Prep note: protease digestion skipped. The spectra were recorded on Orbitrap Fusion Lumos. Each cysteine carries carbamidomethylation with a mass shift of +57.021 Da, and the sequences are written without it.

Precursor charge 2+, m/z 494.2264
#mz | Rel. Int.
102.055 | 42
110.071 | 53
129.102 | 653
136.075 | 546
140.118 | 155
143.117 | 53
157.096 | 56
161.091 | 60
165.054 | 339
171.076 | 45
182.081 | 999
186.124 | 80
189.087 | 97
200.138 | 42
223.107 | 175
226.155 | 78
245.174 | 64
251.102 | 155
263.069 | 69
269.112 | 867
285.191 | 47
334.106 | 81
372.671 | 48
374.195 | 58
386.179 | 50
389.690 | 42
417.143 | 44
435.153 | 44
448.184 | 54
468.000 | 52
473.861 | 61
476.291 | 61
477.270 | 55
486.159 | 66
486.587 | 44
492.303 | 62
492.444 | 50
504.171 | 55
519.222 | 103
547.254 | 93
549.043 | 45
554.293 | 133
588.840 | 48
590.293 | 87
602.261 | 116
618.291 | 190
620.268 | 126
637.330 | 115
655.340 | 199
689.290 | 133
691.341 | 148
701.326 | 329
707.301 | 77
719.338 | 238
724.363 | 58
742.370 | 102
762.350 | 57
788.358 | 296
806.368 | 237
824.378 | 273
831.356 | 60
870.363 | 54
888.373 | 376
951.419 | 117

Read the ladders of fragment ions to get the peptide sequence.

Taking the precursor at m/z 494.2264 with its charge of 2+, we get a neutral mass of 986.438 Da.

y series, read from the C-terminus, starting from water plus a proton (19.018):
y1 182.081: +163.063 = Y
y2 269.112: +87.031 = S
y? 831.356: +562.244 = residues left unassigned
y? 888.373: +57.017 = G
Subtract the last y ion from the whole peptide (MH+): 99.07 = V

The b ions, taken from the N-terminus, build up from a proton (1.007):
b? 157.096: +156.089 = a mass that would fit R, or G + V
b? 285.191: +128.095 = K
b? 547.254: +262.063 = a mass that would fit D + M(+15.99), or M + M
b? 618.291: +71.037 = A
b? 719.338: +101.047 = T
b? 806.368: +87.030 = S
MH+ minus water minus the last b ion: 163.07 = Y

Together the steps give VGK[262.063 Da]ATSY, with each open stretch written as its mass.

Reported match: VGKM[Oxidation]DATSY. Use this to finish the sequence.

Gap 262.063 -> M[Oxidation]D (262.062)
The peptide's calculated mass is 986.438 Da.

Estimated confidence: near certain, 99%
Ion assignments: [(182.08, "y1"), (269.11, "y2"), (831.36, "y7"), (888.37, "y8"), (157.10, "b2"), (285.19, "b3"), (547.25, "b5"), (618.29, "b6"), (719.34, "b7"), (806.37, "b8"), (251.10, "y2-H2O"), (824.38, "y8-CH4SO"), (870.36, "y8-H2O"), (554.29, "b6-CH4SO"), (655.34, "b7-CH4SO"), (701.33, "b7-H2O"), (742.37, "b8-CH4SO"), (788.36, "b8-H2O"), (129.10, "a2"), (590.29, "a6"), (691.34, "a7"), (161.09, "TS-CO internal"), (171.08, "TS-H2O internal"), (186.12, "GK internal"), (189.09, "TS internal"), (263.07, "M[Oxidation]D internal"), (334.11, "M[Oxidation]DA internal"), (435.15, "M[Oxidation]DAT internal"), (448.18, "GKM[Oxidation]D internal"), (136.08, "immonium Y")]